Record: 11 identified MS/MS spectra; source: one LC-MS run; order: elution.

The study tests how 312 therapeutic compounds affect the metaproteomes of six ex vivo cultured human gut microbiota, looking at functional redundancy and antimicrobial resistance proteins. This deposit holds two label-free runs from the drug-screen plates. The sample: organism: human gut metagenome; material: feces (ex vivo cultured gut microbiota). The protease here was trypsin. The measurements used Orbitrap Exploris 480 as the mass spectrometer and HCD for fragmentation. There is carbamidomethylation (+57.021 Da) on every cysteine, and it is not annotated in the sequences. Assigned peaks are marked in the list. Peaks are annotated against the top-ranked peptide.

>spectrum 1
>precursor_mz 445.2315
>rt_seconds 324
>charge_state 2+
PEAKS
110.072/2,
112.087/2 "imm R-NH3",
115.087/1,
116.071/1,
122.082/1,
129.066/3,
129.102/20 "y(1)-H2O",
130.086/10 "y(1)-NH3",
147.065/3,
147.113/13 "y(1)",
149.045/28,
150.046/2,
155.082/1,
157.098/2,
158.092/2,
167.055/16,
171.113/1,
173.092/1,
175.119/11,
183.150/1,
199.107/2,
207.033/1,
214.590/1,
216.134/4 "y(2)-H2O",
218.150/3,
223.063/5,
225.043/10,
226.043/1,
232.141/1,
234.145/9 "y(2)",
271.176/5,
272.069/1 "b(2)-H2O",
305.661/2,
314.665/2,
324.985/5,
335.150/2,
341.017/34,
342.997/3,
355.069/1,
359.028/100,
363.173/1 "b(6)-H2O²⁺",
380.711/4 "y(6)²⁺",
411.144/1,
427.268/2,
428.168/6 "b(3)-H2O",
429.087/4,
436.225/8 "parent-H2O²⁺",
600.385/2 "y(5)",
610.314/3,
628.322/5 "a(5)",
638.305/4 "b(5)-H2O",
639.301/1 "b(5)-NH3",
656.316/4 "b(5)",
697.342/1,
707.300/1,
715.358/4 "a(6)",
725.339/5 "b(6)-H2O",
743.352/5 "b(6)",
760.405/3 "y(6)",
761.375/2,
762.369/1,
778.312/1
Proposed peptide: ECRPLSK, probability 95%

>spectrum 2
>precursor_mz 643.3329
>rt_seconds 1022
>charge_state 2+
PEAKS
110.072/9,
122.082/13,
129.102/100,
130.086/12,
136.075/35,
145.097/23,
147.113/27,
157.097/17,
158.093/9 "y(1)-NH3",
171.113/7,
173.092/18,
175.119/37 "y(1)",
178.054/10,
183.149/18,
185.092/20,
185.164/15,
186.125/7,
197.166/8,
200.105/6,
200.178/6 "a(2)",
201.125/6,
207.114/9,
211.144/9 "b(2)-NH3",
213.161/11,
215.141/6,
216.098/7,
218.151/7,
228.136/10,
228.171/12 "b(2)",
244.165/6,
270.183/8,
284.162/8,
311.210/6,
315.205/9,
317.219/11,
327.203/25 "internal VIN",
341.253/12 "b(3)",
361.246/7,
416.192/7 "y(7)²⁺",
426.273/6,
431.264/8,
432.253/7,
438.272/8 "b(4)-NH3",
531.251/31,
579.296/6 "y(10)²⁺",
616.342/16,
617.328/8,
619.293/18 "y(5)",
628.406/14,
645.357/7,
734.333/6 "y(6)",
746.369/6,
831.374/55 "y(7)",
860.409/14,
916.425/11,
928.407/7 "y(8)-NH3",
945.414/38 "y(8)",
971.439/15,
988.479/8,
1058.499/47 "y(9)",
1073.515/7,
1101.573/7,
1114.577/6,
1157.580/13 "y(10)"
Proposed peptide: KVINPDNCLGR, probability 90%

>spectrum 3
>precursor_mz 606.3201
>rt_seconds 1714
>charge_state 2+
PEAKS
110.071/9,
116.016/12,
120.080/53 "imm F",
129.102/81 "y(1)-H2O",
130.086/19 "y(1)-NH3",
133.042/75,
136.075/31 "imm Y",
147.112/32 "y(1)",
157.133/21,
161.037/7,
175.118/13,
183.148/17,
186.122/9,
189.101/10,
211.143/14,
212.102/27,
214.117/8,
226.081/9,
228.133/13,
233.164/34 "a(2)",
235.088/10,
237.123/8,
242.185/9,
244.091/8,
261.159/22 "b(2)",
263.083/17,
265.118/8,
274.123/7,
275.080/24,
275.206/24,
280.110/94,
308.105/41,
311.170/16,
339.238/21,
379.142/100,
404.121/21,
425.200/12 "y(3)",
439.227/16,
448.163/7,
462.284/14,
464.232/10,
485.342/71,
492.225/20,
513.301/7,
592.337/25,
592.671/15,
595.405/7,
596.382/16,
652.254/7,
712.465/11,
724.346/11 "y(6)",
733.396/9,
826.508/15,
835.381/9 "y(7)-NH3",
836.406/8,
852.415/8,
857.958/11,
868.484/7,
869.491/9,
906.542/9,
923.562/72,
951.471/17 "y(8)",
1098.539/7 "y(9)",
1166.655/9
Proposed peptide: IFVQEGIYDK, probability 99%
Probable second peptide in the scan: CFAICNEPNVQPLKK, charge 3, m/z 606.64; its peaks: 275.206 = y(2), 308.105 = b(2), 379.142 = b(3), 485.342 = y(4), 492.225 = b(4), 652.254 = b(5), 712.465 = y(6), 826.508 = y(7), 923.562 = y(8)

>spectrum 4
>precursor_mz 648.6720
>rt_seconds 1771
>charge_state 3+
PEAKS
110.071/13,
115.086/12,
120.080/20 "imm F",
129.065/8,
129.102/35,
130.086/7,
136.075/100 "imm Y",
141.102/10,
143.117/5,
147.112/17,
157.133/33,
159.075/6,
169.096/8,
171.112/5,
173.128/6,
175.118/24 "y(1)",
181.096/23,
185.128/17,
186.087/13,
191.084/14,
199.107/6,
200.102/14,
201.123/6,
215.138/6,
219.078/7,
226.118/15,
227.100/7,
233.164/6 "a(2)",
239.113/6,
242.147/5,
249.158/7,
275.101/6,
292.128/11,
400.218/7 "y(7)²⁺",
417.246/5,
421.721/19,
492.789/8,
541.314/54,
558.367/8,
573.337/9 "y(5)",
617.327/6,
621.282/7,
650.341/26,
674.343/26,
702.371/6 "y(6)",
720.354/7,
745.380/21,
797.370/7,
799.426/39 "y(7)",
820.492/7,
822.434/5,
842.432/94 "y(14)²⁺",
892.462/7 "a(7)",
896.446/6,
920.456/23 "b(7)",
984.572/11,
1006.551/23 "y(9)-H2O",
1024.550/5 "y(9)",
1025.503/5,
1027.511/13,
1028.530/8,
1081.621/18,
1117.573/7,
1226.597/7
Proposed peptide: LFNRYPEPQPEAVVER, probability 90%

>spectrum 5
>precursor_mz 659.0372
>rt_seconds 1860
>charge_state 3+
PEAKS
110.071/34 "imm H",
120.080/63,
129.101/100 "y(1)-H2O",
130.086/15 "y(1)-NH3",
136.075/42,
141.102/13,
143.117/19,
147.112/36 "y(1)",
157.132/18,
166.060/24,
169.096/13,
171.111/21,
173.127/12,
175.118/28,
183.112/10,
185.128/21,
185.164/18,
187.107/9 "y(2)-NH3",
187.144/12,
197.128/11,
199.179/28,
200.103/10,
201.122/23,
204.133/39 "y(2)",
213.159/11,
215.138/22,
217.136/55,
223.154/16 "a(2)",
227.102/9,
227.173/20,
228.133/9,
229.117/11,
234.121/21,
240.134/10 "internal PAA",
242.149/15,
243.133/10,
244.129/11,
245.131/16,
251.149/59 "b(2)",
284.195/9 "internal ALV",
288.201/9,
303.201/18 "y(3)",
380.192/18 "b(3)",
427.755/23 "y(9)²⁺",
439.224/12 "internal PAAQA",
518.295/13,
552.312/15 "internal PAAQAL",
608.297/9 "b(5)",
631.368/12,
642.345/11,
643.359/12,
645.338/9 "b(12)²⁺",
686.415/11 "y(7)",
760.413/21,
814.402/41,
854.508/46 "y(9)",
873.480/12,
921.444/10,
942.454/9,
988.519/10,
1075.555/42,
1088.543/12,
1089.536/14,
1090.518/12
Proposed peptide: LHEIDKLNGTPAAQALVGK, probability 90%

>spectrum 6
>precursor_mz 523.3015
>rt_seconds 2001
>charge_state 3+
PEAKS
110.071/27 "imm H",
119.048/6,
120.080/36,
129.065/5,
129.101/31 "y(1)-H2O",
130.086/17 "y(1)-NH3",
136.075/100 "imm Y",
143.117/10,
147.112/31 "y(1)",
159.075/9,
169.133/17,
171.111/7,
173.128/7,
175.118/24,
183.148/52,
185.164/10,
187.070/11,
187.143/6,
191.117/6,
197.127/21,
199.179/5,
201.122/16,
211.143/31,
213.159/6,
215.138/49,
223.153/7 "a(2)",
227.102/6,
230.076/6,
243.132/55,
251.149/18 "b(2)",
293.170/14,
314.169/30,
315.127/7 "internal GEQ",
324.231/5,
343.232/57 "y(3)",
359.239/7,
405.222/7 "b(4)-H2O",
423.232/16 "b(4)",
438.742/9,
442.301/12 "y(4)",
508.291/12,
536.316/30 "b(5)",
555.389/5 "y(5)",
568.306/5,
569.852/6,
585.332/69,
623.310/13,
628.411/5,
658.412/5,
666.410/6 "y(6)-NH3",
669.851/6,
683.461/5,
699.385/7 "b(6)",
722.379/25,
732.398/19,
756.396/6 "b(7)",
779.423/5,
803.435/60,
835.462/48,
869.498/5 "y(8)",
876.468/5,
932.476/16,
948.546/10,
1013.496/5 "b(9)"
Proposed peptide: HLTALYGEQIVPVK, probability 99%

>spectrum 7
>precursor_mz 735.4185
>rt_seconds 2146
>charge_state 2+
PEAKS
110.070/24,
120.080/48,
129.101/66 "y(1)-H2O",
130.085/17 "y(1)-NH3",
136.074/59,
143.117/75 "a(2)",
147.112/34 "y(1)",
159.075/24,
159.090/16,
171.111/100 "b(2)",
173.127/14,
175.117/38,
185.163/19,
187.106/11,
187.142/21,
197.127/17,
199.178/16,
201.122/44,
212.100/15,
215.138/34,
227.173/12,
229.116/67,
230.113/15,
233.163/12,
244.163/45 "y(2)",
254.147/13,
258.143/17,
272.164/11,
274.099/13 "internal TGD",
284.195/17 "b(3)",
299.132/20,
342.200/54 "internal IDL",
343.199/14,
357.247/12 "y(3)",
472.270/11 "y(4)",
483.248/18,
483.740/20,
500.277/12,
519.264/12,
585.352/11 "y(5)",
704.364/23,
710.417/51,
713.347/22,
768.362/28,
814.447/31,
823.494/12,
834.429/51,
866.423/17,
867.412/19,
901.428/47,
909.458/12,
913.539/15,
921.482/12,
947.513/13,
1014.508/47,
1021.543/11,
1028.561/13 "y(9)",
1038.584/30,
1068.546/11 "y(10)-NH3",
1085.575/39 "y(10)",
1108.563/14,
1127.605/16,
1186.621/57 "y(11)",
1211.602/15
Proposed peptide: AVITGDVTQIDLPK, probability 90%

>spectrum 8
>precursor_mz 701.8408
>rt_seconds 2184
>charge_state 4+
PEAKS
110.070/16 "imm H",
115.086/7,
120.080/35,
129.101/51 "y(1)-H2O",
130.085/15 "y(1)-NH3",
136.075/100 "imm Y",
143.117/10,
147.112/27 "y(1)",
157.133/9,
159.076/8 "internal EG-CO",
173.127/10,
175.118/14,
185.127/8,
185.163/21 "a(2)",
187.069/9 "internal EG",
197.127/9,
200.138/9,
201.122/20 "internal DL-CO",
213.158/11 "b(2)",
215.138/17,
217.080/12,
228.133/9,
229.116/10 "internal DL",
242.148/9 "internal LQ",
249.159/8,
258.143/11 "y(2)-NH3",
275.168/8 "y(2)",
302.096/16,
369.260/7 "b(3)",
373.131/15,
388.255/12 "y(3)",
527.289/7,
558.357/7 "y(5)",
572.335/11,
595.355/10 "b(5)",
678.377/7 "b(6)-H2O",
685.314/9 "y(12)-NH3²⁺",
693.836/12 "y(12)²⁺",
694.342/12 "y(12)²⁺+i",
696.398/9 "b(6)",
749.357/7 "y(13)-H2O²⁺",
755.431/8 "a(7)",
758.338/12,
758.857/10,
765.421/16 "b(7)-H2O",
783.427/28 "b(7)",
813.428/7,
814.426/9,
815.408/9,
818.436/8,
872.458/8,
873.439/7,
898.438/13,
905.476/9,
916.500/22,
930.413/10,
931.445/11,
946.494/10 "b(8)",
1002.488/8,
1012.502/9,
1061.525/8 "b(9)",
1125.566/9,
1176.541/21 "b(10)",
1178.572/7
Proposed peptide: IVRPETSYDDLEEM(ox)THNAEGILQK, probability 99%

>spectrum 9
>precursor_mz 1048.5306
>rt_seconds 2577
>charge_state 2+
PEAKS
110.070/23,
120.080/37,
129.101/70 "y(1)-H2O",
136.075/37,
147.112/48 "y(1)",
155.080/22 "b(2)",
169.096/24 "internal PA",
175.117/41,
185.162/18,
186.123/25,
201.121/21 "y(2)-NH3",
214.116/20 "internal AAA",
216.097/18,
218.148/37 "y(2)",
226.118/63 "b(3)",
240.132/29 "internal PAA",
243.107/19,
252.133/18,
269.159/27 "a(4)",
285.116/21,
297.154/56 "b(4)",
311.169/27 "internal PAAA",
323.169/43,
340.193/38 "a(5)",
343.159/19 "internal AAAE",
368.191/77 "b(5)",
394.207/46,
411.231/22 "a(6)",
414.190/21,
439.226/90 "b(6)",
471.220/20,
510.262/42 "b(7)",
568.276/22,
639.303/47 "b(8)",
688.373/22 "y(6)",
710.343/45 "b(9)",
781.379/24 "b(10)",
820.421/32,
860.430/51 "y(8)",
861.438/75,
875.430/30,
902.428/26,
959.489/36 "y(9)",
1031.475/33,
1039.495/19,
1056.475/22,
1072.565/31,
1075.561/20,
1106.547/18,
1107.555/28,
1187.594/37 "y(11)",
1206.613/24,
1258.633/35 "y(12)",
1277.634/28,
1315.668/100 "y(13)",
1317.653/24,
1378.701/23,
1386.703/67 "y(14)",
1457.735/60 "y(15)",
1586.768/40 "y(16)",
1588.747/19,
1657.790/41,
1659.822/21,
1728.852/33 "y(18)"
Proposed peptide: GPAAAAAEAAGADIVGDDELIAK, probability 99%

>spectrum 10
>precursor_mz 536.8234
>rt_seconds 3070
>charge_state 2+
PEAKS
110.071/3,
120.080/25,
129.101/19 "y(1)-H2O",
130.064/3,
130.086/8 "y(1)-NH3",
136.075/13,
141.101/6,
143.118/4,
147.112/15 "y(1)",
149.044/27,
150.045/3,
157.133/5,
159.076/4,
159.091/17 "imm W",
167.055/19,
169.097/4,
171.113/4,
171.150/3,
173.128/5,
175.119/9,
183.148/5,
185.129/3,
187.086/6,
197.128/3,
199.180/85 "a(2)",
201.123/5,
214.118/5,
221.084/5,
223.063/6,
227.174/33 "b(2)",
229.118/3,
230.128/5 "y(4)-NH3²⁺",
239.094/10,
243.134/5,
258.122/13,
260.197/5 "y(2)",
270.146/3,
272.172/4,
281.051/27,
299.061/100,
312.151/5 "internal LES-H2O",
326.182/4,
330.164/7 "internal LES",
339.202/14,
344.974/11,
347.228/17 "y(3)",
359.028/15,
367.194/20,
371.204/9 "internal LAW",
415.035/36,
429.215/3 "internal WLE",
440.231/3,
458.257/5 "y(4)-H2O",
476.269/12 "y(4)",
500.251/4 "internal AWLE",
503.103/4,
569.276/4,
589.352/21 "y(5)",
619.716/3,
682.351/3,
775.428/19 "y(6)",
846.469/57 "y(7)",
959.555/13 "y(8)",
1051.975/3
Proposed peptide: LLAWLESIK, probability 99%

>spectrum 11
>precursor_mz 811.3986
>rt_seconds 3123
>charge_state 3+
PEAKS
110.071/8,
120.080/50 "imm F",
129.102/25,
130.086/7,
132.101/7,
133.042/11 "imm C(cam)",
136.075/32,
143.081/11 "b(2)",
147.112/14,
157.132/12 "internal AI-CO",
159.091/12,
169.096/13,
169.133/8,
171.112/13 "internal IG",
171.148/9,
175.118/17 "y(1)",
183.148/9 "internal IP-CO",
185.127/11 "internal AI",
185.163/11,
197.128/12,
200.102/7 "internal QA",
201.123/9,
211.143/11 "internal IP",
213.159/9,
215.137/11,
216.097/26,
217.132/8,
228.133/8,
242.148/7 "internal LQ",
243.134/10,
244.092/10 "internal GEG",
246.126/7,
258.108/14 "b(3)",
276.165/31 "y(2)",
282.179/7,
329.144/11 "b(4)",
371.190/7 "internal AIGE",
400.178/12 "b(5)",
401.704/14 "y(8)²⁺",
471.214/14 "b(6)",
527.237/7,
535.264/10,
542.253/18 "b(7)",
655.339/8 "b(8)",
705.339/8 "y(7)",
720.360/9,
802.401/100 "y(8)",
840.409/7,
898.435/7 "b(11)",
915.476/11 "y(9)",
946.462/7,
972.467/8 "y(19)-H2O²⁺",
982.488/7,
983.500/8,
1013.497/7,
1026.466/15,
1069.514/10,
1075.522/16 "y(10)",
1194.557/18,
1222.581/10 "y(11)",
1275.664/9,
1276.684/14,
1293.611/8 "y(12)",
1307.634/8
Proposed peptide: AADAAAAIGEGLQAFCIPGSVADTR, probability 99%